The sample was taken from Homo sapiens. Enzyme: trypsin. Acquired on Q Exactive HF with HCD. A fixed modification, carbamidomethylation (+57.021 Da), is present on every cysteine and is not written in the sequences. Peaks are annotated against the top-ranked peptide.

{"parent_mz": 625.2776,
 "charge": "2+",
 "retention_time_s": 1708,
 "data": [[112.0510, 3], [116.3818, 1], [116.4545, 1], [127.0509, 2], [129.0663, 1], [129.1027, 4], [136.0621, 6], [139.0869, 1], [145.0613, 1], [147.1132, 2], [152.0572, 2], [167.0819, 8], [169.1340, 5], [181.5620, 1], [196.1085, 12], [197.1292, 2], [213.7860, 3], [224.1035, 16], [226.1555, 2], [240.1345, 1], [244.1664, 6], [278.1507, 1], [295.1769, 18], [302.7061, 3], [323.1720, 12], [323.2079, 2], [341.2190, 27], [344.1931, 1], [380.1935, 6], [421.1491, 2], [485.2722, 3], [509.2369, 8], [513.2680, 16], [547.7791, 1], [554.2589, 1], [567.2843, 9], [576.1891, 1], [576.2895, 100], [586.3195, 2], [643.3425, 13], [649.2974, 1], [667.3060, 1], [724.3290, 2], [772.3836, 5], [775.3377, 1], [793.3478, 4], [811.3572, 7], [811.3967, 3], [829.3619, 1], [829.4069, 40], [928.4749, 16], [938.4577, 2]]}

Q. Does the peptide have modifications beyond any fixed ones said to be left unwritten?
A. Affirmative: phosphorylation on S2.

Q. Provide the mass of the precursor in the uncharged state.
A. From (m/z − 1.00728) × 2 we get 1248.541 Da.

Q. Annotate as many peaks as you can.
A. 127.0509 b2-H3PO4, 129.1027 y1-H2O, 145.0613 internal GS, 147.1132 y1, 169.1340 internal PV-CO, 197.1292 internal PV, 224.1035 b3-H3PO4, 226.1555 y2-H2O, 244.1664 y2, 323.1720 b4-H3PO4, 323.2079 y3-H2O, 341.2190 y3, 380.1935 b5-H3PO4, 421.1491 b4, 485.2722 y5, 509.2369 b6-H3PO4, 513.2680 y11++, 547.7791 y12-H3PO4++, 576.2895 precursor-H3PO4++, 586.3195 y6, 643.3425 y7, 667.3060 b8-H3PO4, 724.3290 b9-H3PO4, 772.3836 y8, 811.3572 b10-H3PO4, 811.3967 y9-H2O, 829.4069 y9, 928.4749 y10

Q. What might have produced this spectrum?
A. GS[+79.9663]PVGEGTGSPPK
Certainty: very high
Competing matches: none in contention

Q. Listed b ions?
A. b4.